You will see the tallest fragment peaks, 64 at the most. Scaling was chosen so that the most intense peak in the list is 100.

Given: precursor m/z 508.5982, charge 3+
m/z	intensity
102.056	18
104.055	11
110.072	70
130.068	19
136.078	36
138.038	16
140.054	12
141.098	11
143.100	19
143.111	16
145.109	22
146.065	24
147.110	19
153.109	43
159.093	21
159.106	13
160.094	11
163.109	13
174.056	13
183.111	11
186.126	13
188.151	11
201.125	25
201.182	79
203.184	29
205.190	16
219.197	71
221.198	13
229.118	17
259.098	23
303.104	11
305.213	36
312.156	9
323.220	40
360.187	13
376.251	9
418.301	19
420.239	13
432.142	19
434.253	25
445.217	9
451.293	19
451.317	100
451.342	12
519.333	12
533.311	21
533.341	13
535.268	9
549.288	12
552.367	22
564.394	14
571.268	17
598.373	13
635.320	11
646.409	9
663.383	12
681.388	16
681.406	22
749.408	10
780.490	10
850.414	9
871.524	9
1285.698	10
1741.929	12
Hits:
  (ac)-MEEVNVVETK(itraq8) | very high, 99%
PTMs: acetylation on the N-terminus and an iTRAQ 8-plex tag on K10
Species: Arachis hypogaea
Precursor neutral mass: 1522.773 Da
Explained peaks: 451.317 -> y1 | 305.213 -> intact tag | 146.065 -> a1 | 552.367 -> y2 | 681.406 -> y3 | 432.142 -> b3 | 102.056 -> imm(E) | 174.056 -> b1 | 104.055 -> imm(M) | 303.104 -> b2 | 780.490 -> y4

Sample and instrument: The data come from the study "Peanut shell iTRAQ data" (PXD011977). Sample species: Arachis hypogaea. The sample: run type: fraction series; material: shell; extract: high-pH reversed-phase peptide fraction; itraq channels: mixed treatment conditions. The digest was prepared with trypsin. Mass spectrometer used: TripleTOF 5600.